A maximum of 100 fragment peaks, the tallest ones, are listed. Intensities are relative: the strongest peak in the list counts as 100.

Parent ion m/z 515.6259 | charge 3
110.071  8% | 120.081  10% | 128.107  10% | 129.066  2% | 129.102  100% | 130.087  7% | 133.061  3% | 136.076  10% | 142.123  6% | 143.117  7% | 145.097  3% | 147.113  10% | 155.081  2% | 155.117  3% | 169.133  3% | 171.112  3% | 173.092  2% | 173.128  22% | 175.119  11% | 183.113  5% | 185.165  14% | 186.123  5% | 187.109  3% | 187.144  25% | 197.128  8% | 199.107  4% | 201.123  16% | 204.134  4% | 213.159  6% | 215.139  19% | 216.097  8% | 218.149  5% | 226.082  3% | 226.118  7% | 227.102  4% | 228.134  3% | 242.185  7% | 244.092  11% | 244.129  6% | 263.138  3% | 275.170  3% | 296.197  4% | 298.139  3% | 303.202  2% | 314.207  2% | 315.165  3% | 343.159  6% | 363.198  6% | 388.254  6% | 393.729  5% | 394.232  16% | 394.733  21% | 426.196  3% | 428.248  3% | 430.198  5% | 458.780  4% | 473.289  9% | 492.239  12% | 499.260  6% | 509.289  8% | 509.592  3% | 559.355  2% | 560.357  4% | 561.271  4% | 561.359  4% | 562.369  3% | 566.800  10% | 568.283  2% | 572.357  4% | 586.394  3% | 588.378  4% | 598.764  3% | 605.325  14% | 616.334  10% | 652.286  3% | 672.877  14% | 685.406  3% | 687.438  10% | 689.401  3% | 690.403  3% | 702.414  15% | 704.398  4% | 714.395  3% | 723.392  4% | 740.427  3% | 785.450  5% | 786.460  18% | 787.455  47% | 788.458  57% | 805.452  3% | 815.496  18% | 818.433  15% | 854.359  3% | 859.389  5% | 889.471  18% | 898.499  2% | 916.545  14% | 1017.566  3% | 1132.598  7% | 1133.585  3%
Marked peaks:
mz,ion
173.128,a_2
889.471,y_8
201.123,b_2
818.433,y_7
605.325,y_5
672.877,y_12++
492.239,y_4
175.119,y_1
566.800,y_10++
616.334,y_11++
509.289,y_9++
1132.598,y_10
363.198,y_3
183.113,b_2-H2O
704.398,y_6
296.197,b_3-H2O
315.165,internal-DKA
1017.566,y_9
714.395,y_13-H2O++
314.207,b_3
Peptide call: VTLVDKANVLETSR (almost certain, 99%)
Mods: none; Formula: C66H117N19O23; Calculated monoisotopic mass: 1543.8570 Da; Precursor mass error: -0.7 ppm; Intensity explained: 22%; Bond coverage: 11 of 13; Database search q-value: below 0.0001; Residues whose order the peaks leave open: V1-T2, T12-S13
Likely also present: NEVTIGLVGK, charge 2, m/z 515.30; its peaks: y_1 147.113, y_2 204.134, b_2 244.092, y_3 303.202, b_3 343.159, y_6 586.394, y_7 687.438

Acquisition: organism=Maribacter sp. MAR_2009_72. Cells pelleted, bead-beating lysis, short SDS-PAGE run, in-gel trypsin digestion, C18 desalting; EASY-nLC 1200 with self-packed C18 column, 85 min gradient, Q Exactive HF data-dependent top 15 acquisition, label-free quantification. The sample: strain: MAR_2009_72 (DSM 29384); material: cells; medium: HaHa_100V with 0.3 g/L casamino acids; treatment: galactose; dose: 2 g/L; time: harvest at OD600 0.25. Protease used: trypsin. Spectra from Q Exactive HF, fragmentation method HCD.